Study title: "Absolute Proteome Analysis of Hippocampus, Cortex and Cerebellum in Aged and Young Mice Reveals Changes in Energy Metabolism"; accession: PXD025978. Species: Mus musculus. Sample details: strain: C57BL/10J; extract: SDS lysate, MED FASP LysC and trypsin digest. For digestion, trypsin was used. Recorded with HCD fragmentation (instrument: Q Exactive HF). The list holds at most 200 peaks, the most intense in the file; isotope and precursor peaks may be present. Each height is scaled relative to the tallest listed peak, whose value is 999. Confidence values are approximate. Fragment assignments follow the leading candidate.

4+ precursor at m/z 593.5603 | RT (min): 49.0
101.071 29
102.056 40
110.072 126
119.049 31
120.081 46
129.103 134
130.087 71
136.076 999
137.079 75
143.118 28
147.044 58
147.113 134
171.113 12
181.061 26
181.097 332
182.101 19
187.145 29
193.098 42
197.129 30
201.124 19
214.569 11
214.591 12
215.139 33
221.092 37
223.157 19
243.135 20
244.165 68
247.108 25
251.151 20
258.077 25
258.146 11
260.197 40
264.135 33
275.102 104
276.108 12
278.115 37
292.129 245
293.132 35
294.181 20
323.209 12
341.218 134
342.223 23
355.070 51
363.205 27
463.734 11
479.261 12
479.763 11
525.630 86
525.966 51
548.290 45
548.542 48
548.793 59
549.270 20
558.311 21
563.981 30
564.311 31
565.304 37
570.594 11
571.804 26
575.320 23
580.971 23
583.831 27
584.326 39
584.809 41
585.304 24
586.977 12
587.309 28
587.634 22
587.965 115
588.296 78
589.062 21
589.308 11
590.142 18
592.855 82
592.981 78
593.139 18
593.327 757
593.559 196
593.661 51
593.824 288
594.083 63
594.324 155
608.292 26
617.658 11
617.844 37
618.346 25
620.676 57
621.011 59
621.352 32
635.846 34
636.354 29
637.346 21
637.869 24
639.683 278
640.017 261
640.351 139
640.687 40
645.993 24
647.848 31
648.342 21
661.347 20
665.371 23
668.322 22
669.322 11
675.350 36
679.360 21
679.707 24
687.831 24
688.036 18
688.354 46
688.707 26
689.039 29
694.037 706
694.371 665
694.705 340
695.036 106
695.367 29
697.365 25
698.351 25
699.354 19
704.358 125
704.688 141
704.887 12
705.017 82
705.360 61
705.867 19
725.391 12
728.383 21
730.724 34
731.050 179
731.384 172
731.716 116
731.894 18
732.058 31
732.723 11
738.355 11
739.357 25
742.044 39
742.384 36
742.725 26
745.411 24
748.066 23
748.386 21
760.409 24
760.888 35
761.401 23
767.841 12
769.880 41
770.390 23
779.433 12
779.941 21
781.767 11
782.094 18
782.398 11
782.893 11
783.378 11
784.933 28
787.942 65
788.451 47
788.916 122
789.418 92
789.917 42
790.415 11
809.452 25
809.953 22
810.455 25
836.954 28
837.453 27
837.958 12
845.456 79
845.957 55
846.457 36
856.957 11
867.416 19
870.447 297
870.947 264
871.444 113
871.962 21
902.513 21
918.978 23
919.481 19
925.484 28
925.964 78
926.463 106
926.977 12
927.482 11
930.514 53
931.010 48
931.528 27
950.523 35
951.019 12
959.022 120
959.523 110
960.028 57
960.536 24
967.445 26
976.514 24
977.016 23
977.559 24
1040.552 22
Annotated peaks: 101.071 [Q immonium] | 129.103 [y1-H2O] | 130.087 [y1-NH3] | 136.076 [Y immonium] | 137.079 [Y immonium iso1] | 147.113 [y1] | 171.113 [y3^2+] | 193.098 [int(YG-CO)] | 197.129 [int(PV)] | 201.124 [int(VT)] | 221.092 [int(YG)] | 244.165 [y2] | 264.135 [a2] | 275.102 [b2-NH3] | 276.108 [b2-NH3 iso1] | 278.115 [int(YGG)] | 292.129 [b2] | 293.132 [b2 iso1] | 323.209 [y3-H2O] | 341.218 [y3] | 342.223 [y3 iso1] | 525.630 [y15^3+] | 525.966 [y15^3+ iso1] | 563.981 [y16^3+] | 564.311 [y16^3+ iso1] | 589.062 [precursor-H2O^4+] | 589.308 [precursor-NH3^4+] | 593.559 [precursor^4+] | 620.676 [y18^3+] | 621.011 [y18^3+ iso1] | 637.346 [int(PPRTAN)] | 637.869 [y12^2+] | 639.683 [y19^3+] | 640.017 [y19^3+ iso1] | 640.351 [y19^3+ iso2] | 640.687 [y19^3+ iso3] | 694.037 [y20^3+] | 694.371 [y20^3+ iso1] | 694.705 [y20^3+ iso2] | 695.036 [y20^3+ iso3] | 779.433 [y15-NH3^2+] | 779.941 [y15-NH3^2+ iso1] | 787.942 [y15^2+] | 836.954 [y16-NH3^2+] | 837.453 [y16-NH3^2+ iso1] | 837.958 [y16-NH3^2+ iso2] | 845.456 [y16^2+] | 845.957 [y16^2+ iso1] | 846.457 [y16^2+ iso2] | 930.514 [y18^2+] | 931.010 [y18^2+ iso1] | 959.022 [y19^2+] | 959.523 [y19^2+ iso1] | 960.028 [y19^2+ iso2] | 960.536 [y19^2+ iso3] | 977.559 [y9] | 1040.552 [y20^2+]
Best hit: YQYGGLN[Deamidated]SGRPVTPPRTANPPK (prob. 90%)
Theoretical neutral mass: 2370.2080 Da
Bonds covered: 10 of 21
From protein: Serine/threonine-protein phosphatase PP1-beta catalytic subunit (Ppp1cb, P62141)
Position in protein: 304-325
Protein's organism: Mus musculus
Precursor neutral mass: 2370.212 Da